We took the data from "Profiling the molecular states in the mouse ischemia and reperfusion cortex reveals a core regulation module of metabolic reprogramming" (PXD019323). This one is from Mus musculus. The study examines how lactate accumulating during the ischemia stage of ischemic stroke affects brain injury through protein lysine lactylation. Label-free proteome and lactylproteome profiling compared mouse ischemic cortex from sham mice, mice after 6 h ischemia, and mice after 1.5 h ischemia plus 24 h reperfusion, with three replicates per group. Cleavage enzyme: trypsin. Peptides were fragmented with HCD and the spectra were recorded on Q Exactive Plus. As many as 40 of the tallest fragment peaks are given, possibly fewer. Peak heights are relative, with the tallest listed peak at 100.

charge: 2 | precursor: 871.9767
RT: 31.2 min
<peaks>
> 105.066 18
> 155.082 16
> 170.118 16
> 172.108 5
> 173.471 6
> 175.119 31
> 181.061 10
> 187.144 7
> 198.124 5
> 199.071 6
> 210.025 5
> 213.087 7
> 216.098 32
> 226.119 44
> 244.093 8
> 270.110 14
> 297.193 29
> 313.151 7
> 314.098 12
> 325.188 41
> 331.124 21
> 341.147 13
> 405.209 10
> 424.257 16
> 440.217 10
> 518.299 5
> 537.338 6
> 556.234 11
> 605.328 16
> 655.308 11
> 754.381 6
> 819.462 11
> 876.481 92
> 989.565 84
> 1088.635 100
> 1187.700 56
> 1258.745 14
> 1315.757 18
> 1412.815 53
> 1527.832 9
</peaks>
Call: SQDPGAVVLGK(+86.04)SLTER
ID confidence: 90%
Modifications: hydroxyisobutyrylation on K11 | Calculated monoisotopic mass: 1741.9210 Da | Precursor error: +10.2 ppm | Observed mass: 1741.939 Da | Residues the ladder does not order: S1-Q2, T14-E15
Fragment matches: 1088.64 (y9) | 876.48 (y7) | 989.57 (y8) | 1187.70 (y10) | 1412.82 (y13) | 226.12 (internal-PGA) | 325.19 (internal-PGAV) | 216.10 (b2) | 175.12 (y1) | 331.12 (b3) | 1315.76 (y12) | 424.26 (internal-PGAVV) | 605.33 (y5) | 155.08 (internal-PG) | 270.11 (internal-DPG) | 1258.75 (y11) | 341.15 (internal-QDP) | 314.10 (b3-NH3) | 556.23 (b6) | 655.31 (b7) | 819.46 (y6) | 405.21 (y3) | 1527.83 (y14) | 244.09 (internal-QD) | 213.09 (internal-DP) | 754.38 (b8) | 199.07 (b2-NH3) | 537.34 (internal-PGAVVL) | 518.30 (y4)